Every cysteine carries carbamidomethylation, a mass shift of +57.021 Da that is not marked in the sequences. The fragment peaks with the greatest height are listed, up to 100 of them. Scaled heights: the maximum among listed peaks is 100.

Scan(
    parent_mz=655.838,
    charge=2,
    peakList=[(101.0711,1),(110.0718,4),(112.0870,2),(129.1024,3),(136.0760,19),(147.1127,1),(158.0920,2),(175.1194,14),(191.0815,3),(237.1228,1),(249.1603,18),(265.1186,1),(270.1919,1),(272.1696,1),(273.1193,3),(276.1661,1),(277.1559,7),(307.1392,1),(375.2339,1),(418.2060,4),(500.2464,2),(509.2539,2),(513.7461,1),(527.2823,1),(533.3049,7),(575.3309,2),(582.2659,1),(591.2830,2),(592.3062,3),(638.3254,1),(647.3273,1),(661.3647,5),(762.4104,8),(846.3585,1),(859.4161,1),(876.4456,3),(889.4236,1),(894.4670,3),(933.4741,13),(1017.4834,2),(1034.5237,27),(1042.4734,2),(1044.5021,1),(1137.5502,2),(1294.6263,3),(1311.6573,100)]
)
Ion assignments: {"y1": 175.1194, "y2": 276.1661, "y3": 375.2339, "y5": 533.3049, "y6": 661.3647, "y7": 762.4104, "y8": 876.4456, "y9": 933.4741, "y10": 1034.5237, "b2": 277.1559, "y1-17": 158.0920, "y8-17": 859.4161, "y10-17^2+": 509.2539, "a2": 249.1603, "p-17^2+": 647.3273, "int YT-28": 237.1228, "int YT": 265.1186, "int TGN": 273.1193, "imm. Q": 101.0711, "imm. R-17": 112.0870, "imm. Y": 136.0760}
Sequences that fit:
1. LYTGNTQGTVTR - 0.99
PTMs: none; Molecular formula: C55H91N17O20; Monoisotopic mass: 1309.6626 Da; Bond coverage: 9 of 11; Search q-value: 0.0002; Protein match: Trypsin (SRIMR7_41305, A0ABY3ZE55)

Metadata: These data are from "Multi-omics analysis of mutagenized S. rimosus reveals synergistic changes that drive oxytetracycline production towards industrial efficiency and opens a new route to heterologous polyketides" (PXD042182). The sample material stems from Streptomyces rimosus subsp. rimosus. Conditions of this sample: material: cells. Cleavage enzyme: trypsin. MS used: Q Exactive HF. Note that fragments of known charge are reported as if singly charged.